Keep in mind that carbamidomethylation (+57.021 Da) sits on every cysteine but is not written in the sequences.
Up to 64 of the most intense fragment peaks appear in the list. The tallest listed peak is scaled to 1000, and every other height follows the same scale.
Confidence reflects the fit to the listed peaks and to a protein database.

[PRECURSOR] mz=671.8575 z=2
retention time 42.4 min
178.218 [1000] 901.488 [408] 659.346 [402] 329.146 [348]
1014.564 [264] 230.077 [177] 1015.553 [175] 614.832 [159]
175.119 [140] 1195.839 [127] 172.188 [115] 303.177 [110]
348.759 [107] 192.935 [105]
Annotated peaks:
y1	175.119
y2	303.177
y5	659.346
y6	901.488
y7	1014.564
y9++	614.832
b2	230.077
b3	329.146
Putative peptide: NDVLK[+114.0429]QEVQR [99%]
Molecular formula: C55H95N19O20
Calculated monoisotopic mass: 1341.7001 Da
Precursor mass error: +0.3 ppm
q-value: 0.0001
Source protein: Sedoheptulokinase (SHPK, Q9UHJ6)
Residues: 437-446
Neutral mass: 1341.700 Da
Order not fixed by the main ion series: Q6-V8

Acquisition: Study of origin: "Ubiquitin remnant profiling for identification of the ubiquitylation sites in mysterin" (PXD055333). In terms of species, the sample is from Homo sapiens. The proteins were cleaved with trypsin. Fragment spectra were generated by HCD and measured on Orbitrap Fusion Lumos.